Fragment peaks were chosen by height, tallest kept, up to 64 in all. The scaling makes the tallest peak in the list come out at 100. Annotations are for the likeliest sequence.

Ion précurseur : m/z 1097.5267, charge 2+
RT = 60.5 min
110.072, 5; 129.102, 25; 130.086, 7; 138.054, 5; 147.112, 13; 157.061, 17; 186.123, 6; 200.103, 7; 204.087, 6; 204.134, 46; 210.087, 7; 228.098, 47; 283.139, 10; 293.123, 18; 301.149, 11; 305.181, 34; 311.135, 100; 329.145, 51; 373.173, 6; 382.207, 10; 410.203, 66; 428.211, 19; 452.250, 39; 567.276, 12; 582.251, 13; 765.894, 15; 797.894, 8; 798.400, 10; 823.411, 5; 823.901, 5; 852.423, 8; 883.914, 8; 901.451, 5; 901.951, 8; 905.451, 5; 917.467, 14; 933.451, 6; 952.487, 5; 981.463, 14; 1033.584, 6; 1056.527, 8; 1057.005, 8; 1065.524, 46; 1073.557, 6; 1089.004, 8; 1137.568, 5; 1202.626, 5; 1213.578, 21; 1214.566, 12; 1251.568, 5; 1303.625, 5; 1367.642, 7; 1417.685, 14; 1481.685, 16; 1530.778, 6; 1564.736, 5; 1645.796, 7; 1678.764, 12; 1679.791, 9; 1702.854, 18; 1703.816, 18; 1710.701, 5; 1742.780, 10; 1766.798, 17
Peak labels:
147.112,y1 +K
204.134,y2 +G
305.181,y3 +T
452.250,y4 +F
567.276,y5 +D
981.463,y9
1137.568,y10 +R
1481.685,y13 +NTE
797.894,y14^2 +I
883.914,y16^2 +GD
933.451,y17^2 +V
157.061,b1 +(fo)-Q
228.098,b2 +A
329.145,b3 +T
428.211,b4 +V
1213.578,b11
1367.642,b13 +PG
1742.780,b16 +M(ox)LD
129.102,y1-H2O
130.086,y1-NH3
186.123,y2-H2O
917.467,y9-CH4SO
1530.778,y14-CH4SO
765.894,y14-CH4SO^2
901.451,y17-CH4SO^2
210.087,b2-H2O
311.135,b3-H2O
410.203,b4-H2O
582.251,b6-H2O
200.103,a2
301.149,a3
1065.524,precursor-CH4SO^2
1089.004,precursor-NH3^2
373.173,internal TVGD
798.400,y14^2 isotope
901.951,y17-CH4SO^2 isotope
Best hit: (fo)-QATVGDINTERPGM(ox)LDFTGK, probable
Calculated monoisotopic mass: 2193.0372 Da
Precursor mass error: +0.8 ppm
Matched intensity: 75%
Organism: Homo sapiens
Stretches of unproven order: G5-D6, N8-E10, P12-G13, M14-L15

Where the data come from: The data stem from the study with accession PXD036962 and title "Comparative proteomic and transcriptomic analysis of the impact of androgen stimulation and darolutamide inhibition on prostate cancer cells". Species sampled: Homo sapiens. Conditions of this sample: strain: VCaP; material: prostate cancer cell line. Digestion of the proteins employed trypsin. The instrument was Q Exactive Plus, and the fragmentation method was HCD.